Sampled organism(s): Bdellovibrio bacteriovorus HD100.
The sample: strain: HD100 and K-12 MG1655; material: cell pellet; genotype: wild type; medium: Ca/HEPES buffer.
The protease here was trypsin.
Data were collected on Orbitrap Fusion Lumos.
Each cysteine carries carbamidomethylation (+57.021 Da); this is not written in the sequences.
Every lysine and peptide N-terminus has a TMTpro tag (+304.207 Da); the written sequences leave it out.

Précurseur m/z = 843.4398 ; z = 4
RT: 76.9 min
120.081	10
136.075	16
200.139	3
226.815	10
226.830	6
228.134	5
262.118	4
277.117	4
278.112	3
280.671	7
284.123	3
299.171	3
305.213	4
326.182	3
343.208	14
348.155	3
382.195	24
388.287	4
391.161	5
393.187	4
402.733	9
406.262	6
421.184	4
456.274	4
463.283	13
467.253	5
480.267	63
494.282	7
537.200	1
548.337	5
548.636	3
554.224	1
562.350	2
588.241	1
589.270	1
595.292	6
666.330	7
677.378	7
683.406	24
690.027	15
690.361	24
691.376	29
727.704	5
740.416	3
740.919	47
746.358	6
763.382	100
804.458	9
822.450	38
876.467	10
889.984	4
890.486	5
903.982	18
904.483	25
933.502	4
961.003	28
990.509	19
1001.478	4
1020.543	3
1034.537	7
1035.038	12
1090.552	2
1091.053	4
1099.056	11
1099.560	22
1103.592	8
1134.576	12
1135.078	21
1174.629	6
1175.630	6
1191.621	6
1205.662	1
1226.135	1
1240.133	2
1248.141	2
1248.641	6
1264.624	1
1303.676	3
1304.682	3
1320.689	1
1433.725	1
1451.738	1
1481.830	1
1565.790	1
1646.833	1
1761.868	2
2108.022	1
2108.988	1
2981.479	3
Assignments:
  120.081 immonium F
  136.075 immonium Y
  200.139 internal LN-CO
  228.134 internal LN
  262.118 internal NF
  277.117 internal FE
  278.112 internal YN
  284.123 internal PAD
  299.171 internal ALN
  305.213 tag ion
  326.182 y3-NH3
  343.208 y3
  348.155 internal FEA
  382.195 y7²⁺
  391.161 internal NFE
  406.262 b1
  421.184 internal PADH
  463.283 b2
  480.267 y4
  548.337 internal KD
  554.224 internal YNFE
  562.350 internal EK
  588.241 internal YYNF
  589.270 internal PADHPA
  595.292 y5
  666.330 y6
  677.378 internal EKD
  683.406 b7²⁺
  691.376 b4
  740.919 b8²⁺
  746.358 y7-NH3
  763.382 y7
  804.458 b5
  822.450 b9²⁺
  876.467 y8
  903.982 b10²⁺
  904.483 b10²⁺ iso1
  933.502 b6
  961.003 b11²⁺
  990.509 y9
  1034.537 b12²⁺
  1035.038 b12²⁺ iso1
  1090.552 b13-NH3²⁺
  1091.053 b13-NH3²⁺ iso1
  1099.056 b13²⁺
  1099.560 b13²⁺ iso1
  1103.592 y10
  1134.576 b14²⁺
  1135.078 b14²⁺ iso1
  1174.629 y11
  1175.630 y11 iso1
  1248.141 b16²⁺
  1303.676 y12
  1304.682 b17²⁺
  1433.725 y13-NH3
Leading candidate: TGPMIEKDYYNFEALNIPADHPAR [very high]
Mods: only the fixed ones
Matched intensity: 82%
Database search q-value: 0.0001
Protein's organism: Bdellovibrio bacteriovorus